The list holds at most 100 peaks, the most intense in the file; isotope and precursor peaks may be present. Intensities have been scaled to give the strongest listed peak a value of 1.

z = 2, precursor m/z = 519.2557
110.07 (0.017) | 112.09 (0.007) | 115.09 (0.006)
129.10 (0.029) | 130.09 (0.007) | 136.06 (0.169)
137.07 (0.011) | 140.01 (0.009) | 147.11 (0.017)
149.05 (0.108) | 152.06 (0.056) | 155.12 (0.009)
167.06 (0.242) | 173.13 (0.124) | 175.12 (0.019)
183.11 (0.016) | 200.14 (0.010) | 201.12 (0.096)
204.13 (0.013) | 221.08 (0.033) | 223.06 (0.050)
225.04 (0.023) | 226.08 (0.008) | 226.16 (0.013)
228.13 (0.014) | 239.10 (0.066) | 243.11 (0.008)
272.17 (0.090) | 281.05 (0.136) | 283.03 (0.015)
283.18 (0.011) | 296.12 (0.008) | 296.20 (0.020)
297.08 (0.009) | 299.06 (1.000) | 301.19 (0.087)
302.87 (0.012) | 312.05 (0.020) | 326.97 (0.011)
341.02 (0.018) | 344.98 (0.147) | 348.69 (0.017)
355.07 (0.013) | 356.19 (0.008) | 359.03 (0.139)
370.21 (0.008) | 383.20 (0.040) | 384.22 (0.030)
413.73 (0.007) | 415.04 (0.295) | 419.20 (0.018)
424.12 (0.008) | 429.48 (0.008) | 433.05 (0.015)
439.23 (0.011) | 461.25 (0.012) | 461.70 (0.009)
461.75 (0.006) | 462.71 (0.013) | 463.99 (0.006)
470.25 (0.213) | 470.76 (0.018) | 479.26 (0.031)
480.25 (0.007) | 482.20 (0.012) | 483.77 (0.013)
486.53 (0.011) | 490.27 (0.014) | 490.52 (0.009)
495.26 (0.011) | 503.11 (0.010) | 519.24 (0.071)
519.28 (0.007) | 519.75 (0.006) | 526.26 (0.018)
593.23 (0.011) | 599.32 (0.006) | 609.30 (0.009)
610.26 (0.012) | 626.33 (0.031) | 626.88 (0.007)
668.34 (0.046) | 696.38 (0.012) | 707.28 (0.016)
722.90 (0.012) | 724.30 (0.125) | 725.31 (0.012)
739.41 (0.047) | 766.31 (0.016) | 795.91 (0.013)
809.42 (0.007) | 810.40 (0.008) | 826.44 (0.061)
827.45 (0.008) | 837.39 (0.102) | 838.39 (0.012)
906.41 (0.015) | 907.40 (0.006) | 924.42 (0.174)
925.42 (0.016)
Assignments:
y1	147.11
y2	204.13
y3	301.19
y4	482.20
y5	610.26
y6	724.30
y7	837.39
y7²⁺	419.20
y8	924.42
y8²⁺	462.71
b2	201.12
y1-H2O	129.10
y1-NH3	130.09
y3-H2O	283.18
y4-H3PO4	384.22
y5-NH3	593.23
y6-H3PO4	626.33
y6-NH3	707.28
y7-H3PO4	739.41
y7-H3PO4²⁺	370.21
y8-H3PO4	826.44
y8-H2O	906.41
y8-NH3	907.40
y8-H3PO4²⁺	413.73
b2-H2O	183.11
b3-H2O	296.20
a2	173.13
INQ internal	356.19
NQT[+79.9663] internal	424.12
y6 isotope	725.31
y8-H3PO4 isotope	827.45
y7 isotope	838.39
y8 isotope	925.42
Possible identities:
* ISINQT[+79.9663]PGK, near certain
Modifications: phosphorylation on T6; Theoretical neutral mass: 1036.4954 Da; Cleavages seen: 8 of 8; Protein's organism: Homo sapiens; Precursor neutral mass: 1036.497 Da; Stretches of unproven order: none

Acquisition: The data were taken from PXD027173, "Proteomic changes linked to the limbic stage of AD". The sample comes from Homo sapiens. Proteins were digested with trypsin. Note that the data were acquired on Q Exactive HF with HCD fragmentation.